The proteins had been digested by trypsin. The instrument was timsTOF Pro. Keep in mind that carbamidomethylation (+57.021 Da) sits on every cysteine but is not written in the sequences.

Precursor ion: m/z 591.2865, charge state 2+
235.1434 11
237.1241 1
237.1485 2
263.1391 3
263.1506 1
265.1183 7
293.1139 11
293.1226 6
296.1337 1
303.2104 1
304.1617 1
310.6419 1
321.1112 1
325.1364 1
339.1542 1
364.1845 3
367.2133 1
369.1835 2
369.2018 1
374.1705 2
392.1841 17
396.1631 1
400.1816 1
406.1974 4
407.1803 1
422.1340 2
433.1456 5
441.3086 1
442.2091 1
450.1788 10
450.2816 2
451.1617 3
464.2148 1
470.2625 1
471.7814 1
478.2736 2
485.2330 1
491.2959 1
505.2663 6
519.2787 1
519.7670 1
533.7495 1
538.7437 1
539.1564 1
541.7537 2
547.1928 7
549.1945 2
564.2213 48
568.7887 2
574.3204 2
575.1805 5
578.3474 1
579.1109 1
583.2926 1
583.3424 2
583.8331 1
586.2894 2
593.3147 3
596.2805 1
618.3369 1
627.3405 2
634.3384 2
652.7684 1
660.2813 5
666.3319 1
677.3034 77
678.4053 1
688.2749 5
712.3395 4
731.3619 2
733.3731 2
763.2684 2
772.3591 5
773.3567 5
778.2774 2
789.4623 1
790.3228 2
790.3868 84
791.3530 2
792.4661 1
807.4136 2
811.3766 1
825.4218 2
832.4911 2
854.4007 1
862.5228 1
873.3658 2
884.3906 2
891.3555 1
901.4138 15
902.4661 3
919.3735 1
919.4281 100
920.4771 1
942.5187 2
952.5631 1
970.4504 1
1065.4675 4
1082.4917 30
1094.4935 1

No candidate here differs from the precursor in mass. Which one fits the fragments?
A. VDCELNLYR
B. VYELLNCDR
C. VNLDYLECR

The peptide is VYELLNCDR (B). The number of matched b and y ions is 3 for A, 11 for B and 2 for C.

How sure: very strong
Fragment ions:
| m/z | ion |
|---|---|
| 450.1788 | y3 +CDR |
| 564.2213 | y4 +N |
| 677.3034 | y5 +L |
| 339.1542 | y5²⁺ |
| 790.3868 | y6 +L |
| 919.4281 | y7 +E |
| 1082.4917 | y8 +Y |
| 541.7537 | y8²⁺ |
| 263.1391 | b2 +VY |
| 392.1841 | b3 +E |
| 505.2663 | b4 +L |
| 433.1456 | y3-NH3 |
| 547.1928 | y4-NH3 |
| 660.2813 | y5-NH3 |
| 773.3567 | y6-NH3 |
| 901.4138 | y7-H2O |
| 1065.4675 | y8-NH3 |
| 374.1705 | b3-H2O |
| 235.1434 | a2 |
| 364.1845 | a3 |
| 265.1183 | int YE-CO |
| 293.1139 | int YE |
| 406.1974 | int YEL |
| 470.2625 | int ELLN |
| 519.2787 | int YELL |